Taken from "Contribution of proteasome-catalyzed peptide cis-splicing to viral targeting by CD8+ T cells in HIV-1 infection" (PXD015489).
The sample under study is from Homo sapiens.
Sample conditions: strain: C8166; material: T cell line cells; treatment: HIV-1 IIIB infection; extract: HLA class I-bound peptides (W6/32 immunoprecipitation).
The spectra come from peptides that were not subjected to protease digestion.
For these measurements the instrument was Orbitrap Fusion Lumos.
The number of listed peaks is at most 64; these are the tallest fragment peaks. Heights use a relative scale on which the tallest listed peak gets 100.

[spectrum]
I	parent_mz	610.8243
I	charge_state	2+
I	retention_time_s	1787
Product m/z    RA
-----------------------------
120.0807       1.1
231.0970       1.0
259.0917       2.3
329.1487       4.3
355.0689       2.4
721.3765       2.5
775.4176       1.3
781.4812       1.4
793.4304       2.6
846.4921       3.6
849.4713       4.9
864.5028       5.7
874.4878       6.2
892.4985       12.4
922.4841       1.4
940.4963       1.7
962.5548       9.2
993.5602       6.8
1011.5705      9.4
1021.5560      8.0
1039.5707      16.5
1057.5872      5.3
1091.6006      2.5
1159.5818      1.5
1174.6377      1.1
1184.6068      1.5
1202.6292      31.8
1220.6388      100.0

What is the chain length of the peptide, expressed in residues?
Length: 9 residues.

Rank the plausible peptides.
EEIKRHVFY (prob. 0.99)

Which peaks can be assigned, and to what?
120.0807 = Imm-F, 231.0970 = a2, 259.0917 = b2, 329.1487 = y2, 721.3765 = y5, 775.4176 = b6-18, 793.4304 = b6, 849.4713 = y6, 864.5028 = a7, 874.4878 = b7-18, 892.4985 = b7, 962.5548 = y7, 1011.5705 = a8, 1021.5560 = b8-18, 1039.5707 = b8, 1091.6006 = y8, 1220.6388 = precursor

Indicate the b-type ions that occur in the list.
b2, b6, b7 and b8.

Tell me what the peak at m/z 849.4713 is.
The signal at m/z 849.4713 corresponds to y6, namely the last 6 residues (KRHVFY), charge 1+.

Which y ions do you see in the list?
y2, y5, y6, y7 and y8.